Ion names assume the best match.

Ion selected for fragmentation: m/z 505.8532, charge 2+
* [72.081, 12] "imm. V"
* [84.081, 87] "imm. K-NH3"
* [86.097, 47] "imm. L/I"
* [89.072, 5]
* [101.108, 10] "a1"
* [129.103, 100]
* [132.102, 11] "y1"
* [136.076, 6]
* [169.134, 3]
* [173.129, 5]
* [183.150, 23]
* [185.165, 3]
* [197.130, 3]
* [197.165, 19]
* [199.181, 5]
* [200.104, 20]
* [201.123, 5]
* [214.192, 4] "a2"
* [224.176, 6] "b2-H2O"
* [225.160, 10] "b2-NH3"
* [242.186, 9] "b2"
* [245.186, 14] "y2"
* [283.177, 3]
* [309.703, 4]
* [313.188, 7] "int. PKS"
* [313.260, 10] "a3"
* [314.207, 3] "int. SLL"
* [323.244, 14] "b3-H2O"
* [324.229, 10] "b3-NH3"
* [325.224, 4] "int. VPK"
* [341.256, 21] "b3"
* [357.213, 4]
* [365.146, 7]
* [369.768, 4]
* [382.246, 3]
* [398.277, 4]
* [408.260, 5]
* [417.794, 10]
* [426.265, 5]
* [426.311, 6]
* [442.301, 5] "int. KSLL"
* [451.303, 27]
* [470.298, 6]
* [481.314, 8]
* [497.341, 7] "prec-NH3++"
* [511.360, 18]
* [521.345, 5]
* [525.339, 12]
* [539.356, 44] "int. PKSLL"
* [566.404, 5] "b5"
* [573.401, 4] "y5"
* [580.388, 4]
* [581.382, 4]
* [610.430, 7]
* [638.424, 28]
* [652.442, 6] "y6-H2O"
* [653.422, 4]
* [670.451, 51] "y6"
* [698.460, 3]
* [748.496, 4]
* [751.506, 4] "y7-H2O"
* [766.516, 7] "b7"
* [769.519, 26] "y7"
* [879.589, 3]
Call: KIVPKSLLL [0.99]
Molecular formula: C49H91N11O11
Backbone bonds with an ion: 6 of 8
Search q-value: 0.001
Source protein: Serine/threonine-protein kinase PLK1 (PLK1, P53350)
Protein positions: 82-90
Taxon: Homo sapiens
Precursor neutral mass: 1009.692 Da
Order not shown by the fragments: K1-I2, S6-L7

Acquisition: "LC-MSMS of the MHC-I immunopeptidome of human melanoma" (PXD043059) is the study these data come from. The sample comes from Homo sapiens. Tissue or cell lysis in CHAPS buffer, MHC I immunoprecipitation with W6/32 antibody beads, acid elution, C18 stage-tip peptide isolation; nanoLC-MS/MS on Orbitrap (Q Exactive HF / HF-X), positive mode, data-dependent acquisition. Sample details: extract: MHC class I immunoprecipitated peptides. There was no protease digestion in this experiment.